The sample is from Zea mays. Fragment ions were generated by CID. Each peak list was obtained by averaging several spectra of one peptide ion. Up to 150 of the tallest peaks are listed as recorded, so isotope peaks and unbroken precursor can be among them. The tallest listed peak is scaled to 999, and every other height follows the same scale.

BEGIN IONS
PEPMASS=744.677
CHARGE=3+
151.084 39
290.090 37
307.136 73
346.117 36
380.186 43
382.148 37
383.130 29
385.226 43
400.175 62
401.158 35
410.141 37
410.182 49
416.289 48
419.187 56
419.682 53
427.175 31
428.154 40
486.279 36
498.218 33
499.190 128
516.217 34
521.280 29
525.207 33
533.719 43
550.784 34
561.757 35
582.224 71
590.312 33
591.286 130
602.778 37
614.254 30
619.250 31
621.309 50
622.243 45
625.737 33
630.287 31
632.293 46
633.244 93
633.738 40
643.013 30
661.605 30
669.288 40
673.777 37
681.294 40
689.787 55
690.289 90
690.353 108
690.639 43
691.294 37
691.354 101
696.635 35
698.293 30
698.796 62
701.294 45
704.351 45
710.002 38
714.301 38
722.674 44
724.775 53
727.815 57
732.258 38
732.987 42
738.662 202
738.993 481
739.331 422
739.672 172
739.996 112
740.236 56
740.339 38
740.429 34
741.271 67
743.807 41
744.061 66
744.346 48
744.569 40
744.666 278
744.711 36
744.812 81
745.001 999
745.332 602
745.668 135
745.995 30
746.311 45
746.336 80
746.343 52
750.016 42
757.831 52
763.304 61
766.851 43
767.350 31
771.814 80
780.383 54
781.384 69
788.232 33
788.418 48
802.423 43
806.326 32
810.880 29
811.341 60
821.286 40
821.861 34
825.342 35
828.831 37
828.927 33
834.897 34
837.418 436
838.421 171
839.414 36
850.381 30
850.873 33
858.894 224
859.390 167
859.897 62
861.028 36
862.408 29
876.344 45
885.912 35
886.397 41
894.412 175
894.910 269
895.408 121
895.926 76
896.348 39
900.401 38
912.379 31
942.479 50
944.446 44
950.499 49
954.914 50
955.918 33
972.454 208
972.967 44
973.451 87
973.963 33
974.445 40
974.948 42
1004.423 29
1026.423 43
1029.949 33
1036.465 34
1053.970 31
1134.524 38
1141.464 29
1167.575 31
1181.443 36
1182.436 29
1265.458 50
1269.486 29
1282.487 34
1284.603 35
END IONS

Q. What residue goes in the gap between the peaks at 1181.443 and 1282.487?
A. A difference of 101.044 is observed; it matches threonine (T), residue mass 101.048.

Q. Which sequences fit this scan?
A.
#1 QC[+57.0215]GVAPSHDNDTLFVGNIC[+57.0215]K (99%)

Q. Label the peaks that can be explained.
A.
m/z 307.136: y2
m/z 591.286: y5
m/z 690.353: y6
m/z 837.418: y7
m/z 950.499: y8
m/z 766.851: y13^2
m/z 858.894: y15^2
m/z 894.412: y16^2
m/z 972.454: y18^2
m/z 346.117: b3
m/z 516.217: b5
m/z 419.187: b8^2
m/z 533.719: b10^2
m/z 1181.443: b11
m/z 1282.487: b12
m/z 698.293: b13^2
m/z 771.814: b14^2
m/z 632.293: y11-NH3^2
m/z 850.381: y15-NH3^2
m/z 885.912: y16-NH3^2
m/z 427.175: b4-H2O
m/z 428.154: b4-NH3
m/z 499.190: b5-NH3
m/z 410.182: b8-H2O^2
m/z 525.207: b10-NH3^2
m/z 582.224: b11-H2O^2
m/z 1265.458: b12-NH3
m/z 633.244: b12-NH3^2
m/z 689.787: b13-NH3^2
m/z 763.304: b14-NH3^2
m/z 954.914: b18-NH3^2
m/z 738.662: parent-H2O^3
m/z 738.993: parent-NH3^3
m/z 744.666: parent^3
m/z 419.682: b8^2 13C
m/z 633.738: b12-NH3^2 13C
m/z 690.289: b13-NH3^2 13C
m/z 739.331: parent-NH3^3 13C
m/z 739.672: parent-NH3^3 13C2
m/z 739.996: parent-NH3^3 13C3
m/z 767.350: y13^2 13C
m/z 838.421: y7 13C
m/z 839.414: y7 13C2
m/z 850.873: y15-NH3^2 13C
m/z 859.390: y15^2 13C
m/z 859.897: y15^2 13C2
m/z 894.910: y16^2 13C
m/z 895.408: y16^2 13C2
m/z 972.967: y18^2 13C
m/z 1182.436: b11 13C

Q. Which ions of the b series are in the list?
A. b3, b5, b8, b10, b11, b12, b13 and b14.

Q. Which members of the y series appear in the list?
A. y2, y5, y6, y7, y8, y13, y15, y16 and y18.

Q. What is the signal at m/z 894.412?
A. The signal at m/z 894.412 is annotated y16^2: the last 16 residues (APSHDNDTLFVGNICK), charge 2+.